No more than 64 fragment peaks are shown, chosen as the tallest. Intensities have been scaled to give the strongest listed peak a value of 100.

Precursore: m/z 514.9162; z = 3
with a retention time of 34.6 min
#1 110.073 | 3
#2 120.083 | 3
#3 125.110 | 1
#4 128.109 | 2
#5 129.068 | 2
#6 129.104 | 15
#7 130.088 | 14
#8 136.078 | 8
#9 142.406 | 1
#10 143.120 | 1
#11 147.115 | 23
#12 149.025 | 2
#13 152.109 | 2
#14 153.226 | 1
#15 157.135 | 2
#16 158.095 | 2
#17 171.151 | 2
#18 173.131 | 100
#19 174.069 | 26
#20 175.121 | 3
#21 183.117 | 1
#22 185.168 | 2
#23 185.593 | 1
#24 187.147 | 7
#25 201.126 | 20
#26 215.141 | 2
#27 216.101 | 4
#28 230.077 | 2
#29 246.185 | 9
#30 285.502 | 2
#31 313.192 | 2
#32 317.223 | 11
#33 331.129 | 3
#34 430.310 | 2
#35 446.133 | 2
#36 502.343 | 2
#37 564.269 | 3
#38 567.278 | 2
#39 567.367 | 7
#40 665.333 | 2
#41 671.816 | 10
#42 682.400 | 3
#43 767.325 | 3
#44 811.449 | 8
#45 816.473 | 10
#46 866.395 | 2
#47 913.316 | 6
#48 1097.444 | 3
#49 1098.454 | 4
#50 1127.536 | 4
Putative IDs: {"[Acetyl]-SLTSDWEDHLAVK": "90%"}
Formula: C68H103N17O24
Theoretical neutral mass: 1541.7362 Da
Precursor mass error: -6.1 ppm
Share of listed intensity explained: 28%
Bonds covered: 7 of 12
Source protein: Putative heat shock protein HSP 90-beta-3 (HSP90AB3P, Q58FF7)
Taxon: Homo sapiens
Residues whose order the peaks leave open: S1-W6
Peak assignments: 147.115 = y1+ | 246.185 = y2+ | 317.223 = y3+ | 430.310 = y4+ | 567.367 = y5+ | 682.400 = y6+ | 811.449 = y7+ | 129.104 = y1-H2O+ | 130.088 = y1-NH3+ | 215.141 = a2+ | 110.073 = imm. H

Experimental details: Taxon: Homo sapiens. enzyme=trypsin. The method of fragmentation was HCD.